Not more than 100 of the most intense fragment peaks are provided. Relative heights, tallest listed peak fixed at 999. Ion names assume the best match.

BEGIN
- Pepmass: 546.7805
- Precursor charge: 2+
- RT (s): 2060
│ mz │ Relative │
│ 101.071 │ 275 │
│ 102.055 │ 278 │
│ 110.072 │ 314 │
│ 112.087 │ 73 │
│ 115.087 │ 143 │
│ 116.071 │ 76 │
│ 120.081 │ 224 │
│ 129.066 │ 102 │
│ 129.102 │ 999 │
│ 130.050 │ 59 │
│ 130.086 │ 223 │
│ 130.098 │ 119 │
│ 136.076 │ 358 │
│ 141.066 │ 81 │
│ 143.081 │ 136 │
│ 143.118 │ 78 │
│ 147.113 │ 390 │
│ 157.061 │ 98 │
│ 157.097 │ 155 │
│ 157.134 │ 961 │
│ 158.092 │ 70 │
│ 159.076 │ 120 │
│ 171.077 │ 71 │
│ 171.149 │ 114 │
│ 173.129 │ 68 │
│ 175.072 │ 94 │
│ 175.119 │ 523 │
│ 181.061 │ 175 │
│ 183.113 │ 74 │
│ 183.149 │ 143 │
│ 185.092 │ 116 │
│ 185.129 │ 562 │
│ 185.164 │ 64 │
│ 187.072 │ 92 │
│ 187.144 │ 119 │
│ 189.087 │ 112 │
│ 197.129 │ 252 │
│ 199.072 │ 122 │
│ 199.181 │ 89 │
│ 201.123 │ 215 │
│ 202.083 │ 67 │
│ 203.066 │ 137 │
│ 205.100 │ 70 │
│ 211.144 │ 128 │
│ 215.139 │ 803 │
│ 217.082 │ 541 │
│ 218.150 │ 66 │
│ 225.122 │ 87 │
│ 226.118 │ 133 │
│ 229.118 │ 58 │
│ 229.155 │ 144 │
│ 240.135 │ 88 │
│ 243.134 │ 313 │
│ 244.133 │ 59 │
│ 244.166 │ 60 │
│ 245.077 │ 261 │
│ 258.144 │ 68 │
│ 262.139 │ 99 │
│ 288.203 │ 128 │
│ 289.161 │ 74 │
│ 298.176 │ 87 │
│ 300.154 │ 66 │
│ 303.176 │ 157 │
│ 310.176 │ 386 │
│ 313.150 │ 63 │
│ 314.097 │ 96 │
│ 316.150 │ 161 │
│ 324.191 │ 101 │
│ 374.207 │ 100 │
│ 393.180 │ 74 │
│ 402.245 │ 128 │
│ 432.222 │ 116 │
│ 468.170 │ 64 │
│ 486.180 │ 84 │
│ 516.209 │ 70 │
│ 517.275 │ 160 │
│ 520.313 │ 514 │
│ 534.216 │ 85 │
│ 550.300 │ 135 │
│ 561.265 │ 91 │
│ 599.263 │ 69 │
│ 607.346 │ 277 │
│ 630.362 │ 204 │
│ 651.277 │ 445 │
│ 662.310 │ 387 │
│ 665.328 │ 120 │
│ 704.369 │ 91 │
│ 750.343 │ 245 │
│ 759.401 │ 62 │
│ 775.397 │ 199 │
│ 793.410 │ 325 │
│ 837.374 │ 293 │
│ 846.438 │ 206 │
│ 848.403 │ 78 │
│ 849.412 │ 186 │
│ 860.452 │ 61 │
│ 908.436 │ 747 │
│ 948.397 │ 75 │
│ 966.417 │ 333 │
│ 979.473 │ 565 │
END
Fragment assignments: 147.113 y1, 310.176 y2, 520.313 y4, 607.346 y5, 793.410 y7, 908.436 y8, 979.473 y9, 185.129 b2, 300.154 b3, 129.102 y1-H2O, 130.086 y1-NH3, 775.397 y7-H2O, 157.134 a2, 298.176 int. SPI, 374.207 int. PIY, 102.055 imm. E, 136.076 imm. Y
Suggested sequence: IADGESPIYK (99%)
Mods: none | Matched intensity: 36% | From protein: Calcium-transporting ATPase sarcoplasmic/endoplasmic reticulum type (SERCA, P22700) | Residues: 991-1000 | Organism: Drosophila melanogaster | Observed mass: 1091.546 Da | Order not fixed by the main ion series: G4-E5, P7-I8

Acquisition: The specimen is from Drosophila melanogaster. Peptides were generated by digestion with trypsin. Spectra were recorded on Q Exactive using HCD fragmentation.